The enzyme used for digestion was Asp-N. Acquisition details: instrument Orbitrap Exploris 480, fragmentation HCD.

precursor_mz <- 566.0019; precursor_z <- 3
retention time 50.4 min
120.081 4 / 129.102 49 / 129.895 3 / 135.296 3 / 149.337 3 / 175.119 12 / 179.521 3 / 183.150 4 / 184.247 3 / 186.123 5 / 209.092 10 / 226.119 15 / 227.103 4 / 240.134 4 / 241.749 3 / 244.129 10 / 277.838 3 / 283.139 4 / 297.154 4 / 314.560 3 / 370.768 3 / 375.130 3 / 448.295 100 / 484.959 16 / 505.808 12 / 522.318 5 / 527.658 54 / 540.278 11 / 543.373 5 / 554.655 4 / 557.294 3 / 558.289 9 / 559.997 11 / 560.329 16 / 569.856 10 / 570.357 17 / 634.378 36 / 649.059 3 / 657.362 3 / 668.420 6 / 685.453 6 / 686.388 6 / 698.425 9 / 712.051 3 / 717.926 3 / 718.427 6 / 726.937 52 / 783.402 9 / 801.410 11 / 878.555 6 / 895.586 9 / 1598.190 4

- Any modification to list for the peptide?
  No modifications to list.

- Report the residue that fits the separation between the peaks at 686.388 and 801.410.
  A difference of 115.022 is observed; it matches aspartate (D), residue mass 115.027.

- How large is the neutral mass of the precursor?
  1694.984 Da; that is (m/z − 1.00728) times 3.

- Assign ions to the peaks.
  448.30 y8^2; 527.66 y14^3; 726.94 y13^2; 634.38 y11^2; 484.96 y13^3; 560.33 precursor-17^3; 226.12 b2-18; 175.12 y1; 505.81 y9^2; 540.28 b5-18; 801.41 b7; 560.00 precursor-18^3; 244.13 b2; 569.86 y10^2; 698.43 y12^2; 895.59 y8; 558.29 b5; 783.40 b7-18; 668.42 y6-17; 718.43 y13-17^2; 685.45 y6; 878.56 y8-17; 686.39 b6; 186.12 int. KG; 543.37 y4; 227.10 b2-17; 283.14 b3-18; 717.93 y13-18^2

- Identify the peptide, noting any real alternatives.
  DKGKEKDPLAALRVR 0.99